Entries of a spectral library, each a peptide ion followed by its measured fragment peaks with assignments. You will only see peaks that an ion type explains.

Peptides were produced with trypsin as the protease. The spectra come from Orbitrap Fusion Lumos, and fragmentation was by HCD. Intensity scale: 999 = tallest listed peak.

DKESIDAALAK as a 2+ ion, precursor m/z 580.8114
84.081 230 imm K-NH3
86.097 259 imm L/I
129.103 999 y(1)-H2O+
130.087 140 y(1)-NH3+
147.113 366 y(1)+
218.151 188 y(2)+
226.120 557 b(2)-H2O+
244.130 298 b(2)+
355.163 135 b(3)-H2O+
373.174 284 b(3)+
473.311 119 y(5)+
523.301 204 y(10)++
571.808 199 precursor-H2O++
572.307 201 precursor-NH3++
588.338 156 y(6)+
701.422 113 y(7)+
788.455 470 y(8)+
917.497 451 y(9)+
Posterior probability: 0.99

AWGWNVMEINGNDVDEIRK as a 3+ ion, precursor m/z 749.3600
129.103 83 y(1)-H2O+
159.092 301 imm W
216.114 68 internal-WG-CO
230.130 630 a(2)+
244.109 148 internal-WG
258.125 711 b(2)+
261.091 96 internal-ME
303.215 89 y(2)+
315.146 203 b(3)+
358.153 145 internal-GWN
416.300 68 y(3)+
457.221 129 internal-GWNV
545.342 139 y(4)+
580.291 98 y(10)++
636.833 126 y(11)++
660.370 152 y(5)+
701.354 130 y(12)++
714.338 73 b(6)+
759.439 101 y(6)+
766.875 486 y(13)++
816.410 202 y(14)++
864.919 71 y(15)-NH3++
873.431 404 y(15)++
966.471 178 y(16)++
986.471 121 y(17)-NH3++
994.981 999 y(17)++
1045.530 190 y(9)+
1159.573 295 y(10)+
1272.657 138 y(11)+
1401.700 93 y(12)+
1532.740 85 y(13)+
Posterior probability: 0.99